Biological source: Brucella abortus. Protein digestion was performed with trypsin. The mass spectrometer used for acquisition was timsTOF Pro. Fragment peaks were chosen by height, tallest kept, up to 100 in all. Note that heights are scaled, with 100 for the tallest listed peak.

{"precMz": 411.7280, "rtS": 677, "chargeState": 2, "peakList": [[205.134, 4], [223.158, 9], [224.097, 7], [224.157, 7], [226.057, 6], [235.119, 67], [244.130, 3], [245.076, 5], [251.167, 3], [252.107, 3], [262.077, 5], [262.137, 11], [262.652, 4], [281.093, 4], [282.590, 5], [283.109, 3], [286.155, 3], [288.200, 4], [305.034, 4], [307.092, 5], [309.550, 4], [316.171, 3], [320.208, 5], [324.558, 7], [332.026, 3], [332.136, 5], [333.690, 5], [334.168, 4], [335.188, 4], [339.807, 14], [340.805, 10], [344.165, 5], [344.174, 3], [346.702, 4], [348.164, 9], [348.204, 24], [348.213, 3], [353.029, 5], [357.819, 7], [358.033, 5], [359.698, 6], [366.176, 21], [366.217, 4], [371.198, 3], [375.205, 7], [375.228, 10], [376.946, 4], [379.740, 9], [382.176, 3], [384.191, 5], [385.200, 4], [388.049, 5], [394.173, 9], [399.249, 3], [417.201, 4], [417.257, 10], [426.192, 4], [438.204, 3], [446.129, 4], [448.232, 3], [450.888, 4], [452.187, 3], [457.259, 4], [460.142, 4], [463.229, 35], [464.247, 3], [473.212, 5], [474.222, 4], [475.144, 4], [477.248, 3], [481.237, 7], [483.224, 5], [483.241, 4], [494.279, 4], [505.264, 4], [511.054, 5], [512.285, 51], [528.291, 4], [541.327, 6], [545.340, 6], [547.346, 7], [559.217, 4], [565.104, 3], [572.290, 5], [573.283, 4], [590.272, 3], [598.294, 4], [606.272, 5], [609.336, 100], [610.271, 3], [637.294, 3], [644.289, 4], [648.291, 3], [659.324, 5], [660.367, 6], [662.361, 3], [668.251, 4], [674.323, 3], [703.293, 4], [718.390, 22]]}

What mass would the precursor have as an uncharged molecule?
From (m/z − 1.00728) × 2 we get 821.441 Da.

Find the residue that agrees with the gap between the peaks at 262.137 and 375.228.
The gap comes to 113.091. The residue that fits is leucine or isoleucine (L/I), residue mass 113.084.

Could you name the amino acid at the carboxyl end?
K, lysine.

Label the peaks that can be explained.
- 262.137: y2
- 375.228: y3
- 512.285: y4
- 609.336: y5
- 448.232: b4
- 244.130: y2-H2O
- 494.279: y4-H2O
- 659.324: b6-NH3
- 348.204: PHI internal
- 366.176: HID internal
- 463.229: PHID internal

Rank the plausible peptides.
NVPHIDK (very likely)

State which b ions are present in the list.
b4.

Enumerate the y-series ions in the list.
y2, y3, y4 and y5.